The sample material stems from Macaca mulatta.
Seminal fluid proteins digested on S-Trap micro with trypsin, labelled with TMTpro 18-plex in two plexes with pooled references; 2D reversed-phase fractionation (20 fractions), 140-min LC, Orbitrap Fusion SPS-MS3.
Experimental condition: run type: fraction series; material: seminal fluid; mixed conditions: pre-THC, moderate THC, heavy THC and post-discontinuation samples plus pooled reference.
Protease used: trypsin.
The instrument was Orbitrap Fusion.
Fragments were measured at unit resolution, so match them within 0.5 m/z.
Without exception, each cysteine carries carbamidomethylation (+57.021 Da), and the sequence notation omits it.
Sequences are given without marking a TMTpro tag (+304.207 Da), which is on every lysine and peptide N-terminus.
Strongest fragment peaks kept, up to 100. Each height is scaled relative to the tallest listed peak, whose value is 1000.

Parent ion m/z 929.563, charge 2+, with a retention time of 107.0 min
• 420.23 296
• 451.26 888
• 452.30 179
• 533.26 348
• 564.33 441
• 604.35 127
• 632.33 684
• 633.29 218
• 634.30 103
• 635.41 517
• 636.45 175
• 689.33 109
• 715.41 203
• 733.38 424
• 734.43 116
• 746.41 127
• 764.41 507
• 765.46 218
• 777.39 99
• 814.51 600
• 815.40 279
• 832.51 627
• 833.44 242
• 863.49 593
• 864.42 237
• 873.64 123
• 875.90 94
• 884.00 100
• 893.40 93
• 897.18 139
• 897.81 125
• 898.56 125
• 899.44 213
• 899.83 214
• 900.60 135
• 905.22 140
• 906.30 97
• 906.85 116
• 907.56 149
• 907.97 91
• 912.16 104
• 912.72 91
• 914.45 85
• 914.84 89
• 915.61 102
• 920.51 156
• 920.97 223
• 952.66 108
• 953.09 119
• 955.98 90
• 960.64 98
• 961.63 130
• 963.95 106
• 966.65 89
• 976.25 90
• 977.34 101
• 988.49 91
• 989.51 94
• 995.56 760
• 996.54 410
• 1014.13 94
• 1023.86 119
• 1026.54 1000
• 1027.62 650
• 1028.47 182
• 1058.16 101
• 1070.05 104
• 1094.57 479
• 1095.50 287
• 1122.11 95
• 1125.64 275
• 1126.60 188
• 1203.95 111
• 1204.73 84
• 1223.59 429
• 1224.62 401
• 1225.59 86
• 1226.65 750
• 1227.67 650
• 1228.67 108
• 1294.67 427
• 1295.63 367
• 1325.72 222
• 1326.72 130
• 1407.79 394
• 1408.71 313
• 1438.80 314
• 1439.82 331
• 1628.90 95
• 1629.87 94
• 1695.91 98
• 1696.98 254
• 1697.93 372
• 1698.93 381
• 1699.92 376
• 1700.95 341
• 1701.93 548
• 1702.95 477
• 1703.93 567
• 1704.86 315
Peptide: DLVTVYVEALK - 0.99
Elemental formula: C74[13C]14H146N14[15N]4O24
Matched intensity: 62%
Backbone bonds with an ion: 10 of 10
Protein match: Apolipoprotein A-I (APOA1, F7FQM7)
Residues: 37-47
Taxon: Macaca mulatta
Order taken from the database: none
Interpreted peaks: y1 at 451.26, y2 at 564.33, y3 at 635.41, y4 at 764.41, y5 at 863.49, y6 at 1026.54, y7 at 1125.64, y8 at 1226.65, y9 at 1325.72, y10 at 1438.80, b1 at 420.23, b2 at 533.26, b3 at 632.33, b4 at 733.38, b5 at 832.51, b6 at 995.56, b7 at 1094.57, b8 at 1223.59, b9 at 1294.67, b10 at 1407.79, y4-H2O at 746.41, b4-H2O at 715.41, a3 at 604.35, parent-H2O^2 at 920.51, y1 13C at 452.30, b3 13C at 633.29, y3 13C at 636.45, b4 13C at 734.43, y4 13C at 765.46, b5 13C at 833.44, y5 13C at 864.42, b6 13C at 996.54, y6 13C at 1027.62, b7 13C at 1095.50, y7 13C at 1126.60, b8 13C at 1224.62, y8 13C at 1227.67, b9 13C at 1295.63, y9 13C at 1326.72, b10 13C at 1408.71, y10 13C at 1439.82